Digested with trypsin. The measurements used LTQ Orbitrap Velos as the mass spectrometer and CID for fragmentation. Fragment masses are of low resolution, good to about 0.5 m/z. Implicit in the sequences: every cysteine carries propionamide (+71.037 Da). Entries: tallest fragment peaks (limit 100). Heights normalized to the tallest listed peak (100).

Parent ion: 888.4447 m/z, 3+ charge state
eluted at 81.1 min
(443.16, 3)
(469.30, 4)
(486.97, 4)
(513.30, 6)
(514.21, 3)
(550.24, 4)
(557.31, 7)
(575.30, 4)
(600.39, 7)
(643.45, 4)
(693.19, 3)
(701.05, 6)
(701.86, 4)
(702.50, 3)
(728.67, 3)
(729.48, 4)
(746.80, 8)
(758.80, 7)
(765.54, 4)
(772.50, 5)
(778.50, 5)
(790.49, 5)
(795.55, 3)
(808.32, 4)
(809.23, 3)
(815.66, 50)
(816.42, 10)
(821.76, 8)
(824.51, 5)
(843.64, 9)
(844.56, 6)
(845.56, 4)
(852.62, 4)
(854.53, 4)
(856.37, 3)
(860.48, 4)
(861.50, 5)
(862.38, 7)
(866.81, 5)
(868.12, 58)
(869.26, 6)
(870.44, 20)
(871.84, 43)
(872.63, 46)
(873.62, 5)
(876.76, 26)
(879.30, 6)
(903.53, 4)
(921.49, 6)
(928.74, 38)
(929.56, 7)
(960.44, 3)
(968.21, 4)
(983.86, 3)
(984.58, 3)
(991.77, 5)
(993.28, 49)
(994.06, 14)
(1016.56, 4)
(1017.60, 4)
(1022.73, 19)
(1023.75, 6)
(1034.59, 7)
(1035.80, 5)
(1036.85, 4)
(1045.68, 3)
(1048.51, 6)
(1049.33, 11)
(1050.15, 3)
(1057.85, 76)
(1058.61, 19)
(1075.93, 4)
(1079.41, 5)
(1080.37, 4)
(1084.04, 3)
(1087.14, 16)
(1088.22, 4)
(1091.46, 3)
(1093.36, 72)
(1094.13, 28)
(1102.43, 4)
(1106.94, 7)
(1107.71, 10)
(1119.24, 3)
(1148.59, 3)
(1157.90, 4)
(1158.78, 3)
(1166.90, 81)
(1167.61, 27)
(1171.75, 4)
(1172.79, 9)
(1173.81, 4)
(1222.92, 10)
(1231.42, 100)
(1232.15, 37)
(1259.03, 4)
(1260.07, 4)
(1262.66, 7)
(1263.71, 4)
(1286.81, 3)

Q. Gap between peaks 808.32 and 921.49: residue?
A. The residue matching the gap of 113.17 is leucine or isoleucine (L/I), residue mass 113.08.

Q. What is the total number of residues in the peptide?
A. Its length is 23 residues.

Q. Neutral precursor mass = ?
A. 2662.312 Da, where the mass equals 3 times (m/z − 1.00728).

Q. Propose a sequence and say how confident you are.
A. TTEFAEELLNDLDTLDGWPEKVK
Reliability: near certain

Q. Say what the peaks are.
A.
550.24 → b5
600.39 → y5
808.32 → b7
815.66 → y14^2+
843.64 → y7
844.56 → y7 M+1
871.84 → y15^2+
921.49 → b8
928.74 → y16^2+
993.28 → y17^2+
1034.59 → b9
1057.85 → y18^2+
1093.36 → y19^2+
1148.59 → b10
1166.90 → y20^2+
1172.79 → y10
1173.81 → y10 M+1
1231.42 → y21^2+

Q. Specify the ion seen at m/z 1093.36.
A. m/z 1093.36 = y19^2+; the last 19 residues (AEELLNDLDTLDGWPEKVK), charge 2+.